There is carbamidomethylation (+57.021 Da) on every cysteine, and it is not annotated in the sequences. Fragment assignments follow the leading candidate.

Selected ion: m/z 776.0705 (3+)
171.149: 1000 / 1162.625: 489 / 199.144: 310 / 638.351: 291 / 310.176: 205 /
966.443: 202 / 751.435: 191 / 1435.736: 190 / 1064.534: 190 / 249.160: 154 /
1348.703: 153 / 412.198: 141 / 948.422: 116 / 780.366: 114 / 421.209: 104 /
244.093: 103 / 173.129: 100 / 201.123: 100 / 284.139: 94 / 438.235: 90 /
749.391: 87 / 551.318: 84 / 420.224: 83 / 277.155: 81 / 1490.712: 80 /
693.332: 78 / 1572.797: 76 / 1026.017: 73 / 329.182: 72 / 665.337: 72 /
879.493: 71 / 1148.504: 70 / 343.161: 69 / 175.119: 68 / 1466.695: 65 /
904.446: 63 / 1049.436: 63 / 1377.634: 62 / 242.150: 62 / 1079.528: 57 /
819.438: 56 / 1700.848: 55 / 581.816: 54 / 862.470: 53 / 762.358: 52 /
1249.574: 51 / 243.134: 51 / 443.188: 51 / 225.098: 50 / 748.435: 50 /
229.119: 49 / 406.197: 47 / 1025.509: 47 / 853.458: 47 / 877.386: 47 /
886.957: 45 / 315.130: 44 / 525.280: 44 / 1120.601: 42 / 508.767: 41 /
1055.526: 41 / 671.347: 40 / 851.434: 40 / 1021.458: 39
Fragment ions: 310.18 [y2]; 438.24 [y3]; 551.32 [y4]; 638.35 [y5]; 751.44 [y6]; 879.49 [y7]; 1162.63 [y9]; 581.82 [y9^2]; 1348.70 [y10]; 1435.74 [y11]; 1572.80 [y12]; 1700.85 [y14]; 1064.53 [y19^2]; 199.14 [b2]; 420.22 [y3-H2O]; 421.21 [y3-NH3]; 862.47 [y7-NH3]; 1055.53 [y19-H2O^2]; 171.15 [a2]; 173.13 [int. IS-CO]; 201.12 [int. IS]; 225.10 [int. HS]; 242.15 [int. QI]; 243.13 [int. EI]; 244.09 [int. GGE]; 284.14 [int. WP]; 329.18 [int. QIS]; 343.16 [int. VGGE]; 412.20 [int. PWQ]; 525.28 [int. PWQI]
Sequence: VVGGEIAGAHSWPWQISLQYK - secure, 99%
Modifications: none
Elemental formula: C109H160N28O29
Explained intensity: 67%
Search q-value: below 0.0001
Source protein: pancreatic elastase (ELA3, E6ZF37)
Location: 34-54
Neutral mass: 2325.190 Da

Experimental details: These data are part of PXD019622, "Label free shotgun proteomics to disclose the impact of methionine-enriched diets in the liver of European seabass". Taxonomy: Dicentrarchus labrax. Sample conditions: material: liver; time: 85 days of feeding. The proteins were cleaved with trypsin. The instrument used was Q Exactive.